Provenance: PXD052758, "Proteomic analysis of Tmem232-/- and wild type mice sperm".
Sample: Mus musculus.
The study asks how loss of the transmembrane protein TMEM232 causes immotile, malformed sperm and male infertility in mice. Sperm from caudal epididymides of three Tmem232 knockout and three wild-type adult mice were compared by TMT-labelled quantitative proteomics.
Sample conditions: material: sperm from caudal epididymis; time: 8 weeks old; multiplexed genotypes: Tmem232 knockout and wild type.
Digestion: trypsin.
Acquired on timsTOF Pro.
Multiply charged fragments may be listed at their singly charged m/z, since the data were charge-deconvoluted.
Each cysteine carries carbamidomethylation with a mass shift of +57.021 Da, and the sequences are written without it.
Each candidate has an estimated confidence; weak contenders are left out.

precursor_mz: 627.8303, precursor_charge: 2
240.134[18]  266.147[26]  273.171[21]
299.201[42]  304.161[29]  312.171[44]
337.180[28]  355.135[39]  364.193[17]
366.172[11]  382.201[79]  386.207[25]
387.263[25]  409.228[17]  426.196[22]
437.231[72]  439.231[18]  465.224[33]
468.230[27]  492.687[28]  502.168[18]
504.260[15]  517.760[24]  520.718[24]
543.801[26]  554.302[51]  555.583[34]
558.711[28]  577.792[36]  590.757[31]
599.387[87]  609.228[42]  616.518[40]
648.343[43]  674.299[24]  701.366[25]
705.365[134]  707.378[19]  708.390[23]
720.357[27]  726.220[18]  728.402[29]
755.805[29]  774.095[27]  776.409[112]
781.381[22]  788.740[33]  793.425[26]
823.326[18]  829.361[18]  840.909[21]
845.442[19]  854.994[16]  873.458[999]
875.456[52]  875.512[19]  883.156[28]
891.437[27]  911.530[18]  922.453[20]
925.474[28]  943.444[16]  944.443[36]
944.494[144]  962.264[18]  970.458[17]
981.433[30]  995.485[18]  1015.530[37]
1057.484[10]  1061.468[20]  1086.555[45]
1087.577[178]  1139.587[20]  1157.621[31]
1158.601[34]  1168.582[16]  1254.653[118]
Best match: PAAAAPAGPASFAR
Reliability: near certain, 99%
Alternatives: none
Share of listed intensity explained: 48%
Bond coverage: 8 of 13
Measured neutral mass: 1253.646 Da
Stretches of unproven order: P9-R14
Peaks accounted for:
648.343 y6
705.365 y7 +G
776.409 y8 +A
873.458 y9 +P
437.231 y9 2+
944.494 y10 +A
1015.530 y11 +A
1086.555 y12 +A
1157.621 y13 +A
240.134 b3 +PAA
1139.587 y13-H2O
364.193 b5-H2O
1254.653 precursor